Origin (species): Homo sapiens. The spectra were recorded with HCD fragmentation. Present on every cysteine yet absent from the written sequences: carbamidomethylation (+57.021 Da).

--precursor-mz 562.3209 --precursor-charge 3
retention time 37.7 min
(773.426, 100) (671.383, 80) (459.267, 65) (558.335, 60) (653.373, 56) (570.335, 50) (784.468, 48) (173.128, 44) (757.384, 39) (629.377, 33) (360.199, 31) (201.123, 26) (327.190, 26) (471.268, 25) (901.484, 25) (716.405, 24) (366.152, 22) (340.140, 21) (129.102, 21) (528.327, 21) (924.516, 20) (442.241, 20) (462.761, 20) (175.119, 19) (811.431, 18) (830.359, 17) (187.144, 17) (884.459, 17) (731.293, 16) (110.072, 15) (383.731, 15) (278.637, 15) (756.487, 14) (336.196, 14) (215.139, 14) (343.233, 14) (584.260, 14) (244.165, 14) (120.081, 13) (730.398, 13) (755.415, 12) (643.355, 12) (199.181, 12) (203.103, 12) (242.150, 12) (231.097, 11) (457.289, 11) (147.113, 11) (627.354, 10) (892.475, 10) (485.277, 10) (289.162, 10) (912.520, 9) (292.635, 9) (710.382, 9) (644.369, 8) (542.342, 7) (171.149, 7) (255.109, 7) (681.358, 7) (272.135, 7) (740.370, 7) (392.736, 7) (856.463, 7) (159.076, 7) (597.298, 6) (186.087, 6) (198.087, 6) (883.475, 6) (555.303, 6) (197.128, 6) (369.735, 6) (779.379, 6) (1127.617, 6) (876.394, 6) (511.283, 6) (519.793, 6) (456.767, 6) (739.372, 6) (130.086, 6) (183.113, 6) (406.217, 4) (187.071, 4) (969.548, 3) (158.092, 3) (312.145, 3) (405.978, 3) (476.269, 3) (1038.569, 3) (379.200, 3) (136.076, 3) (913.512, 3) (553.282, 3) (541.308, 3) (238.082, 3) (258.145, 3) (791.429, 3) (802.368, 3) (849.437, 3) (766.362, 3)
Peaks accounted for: 158.092 (y1-NH3), 159.076 (int. SA), 173.128 (int. VT-CO), 175.119 (y1), 183.113 (int. VT-H2O), 186.087 (int. QG), 187.144 (int. TL-CO), 197.128 (int. TL-H2O), 201.123 (int. VT), 215.139 (int. TL), 242.150 (int. LQ), 258.145 (int. SAV), 272.135 (y2-NH3), 289.162 (y2), 327.190 (b6-H2O^2), 336.196 (b6^2), 360.199 (y3), 383.731 (b7-H2O^2), 392.736 (b7^2), 442.241 (y4-NH3), 456.767 (b8^2), 459.267 (y4), 471.268 (b4), 476.269 (b9-H2O^2), 485.277 (b9^2), 519.793 (b10-H2O^2), 541.308 (y5-NH3), 542.342 (a5), 555.303 (b11-H2O^2), 558.335 (y5), 570.335 (b5), 629.377 (y6), 653.373 (b6-H2O), 671.383 (b6), 716.405 (y7), 755.415 (y8-H2O), 773.426 (y8), 784.468 (b7), 883.475 (y9-H2O), 884.459 (y9-NH3), 901.484 (y9), 912.520 (b8), 969.548 (b9), 1038.569 (b10-H2O), 1127.617 (b11)
Candidate: RQSVVTLQGSAVVANR
P(correct): 99%
Other possibilities: none in contention
Modifications: none
Molecular formula: C70H125N25O23
Backbone bonds with an ion: 12 of 15
Source protein: Protein phosphatase Slingshot homolog 3 (SSH3, Q8TE77)
Protein's organism: Homo sapiens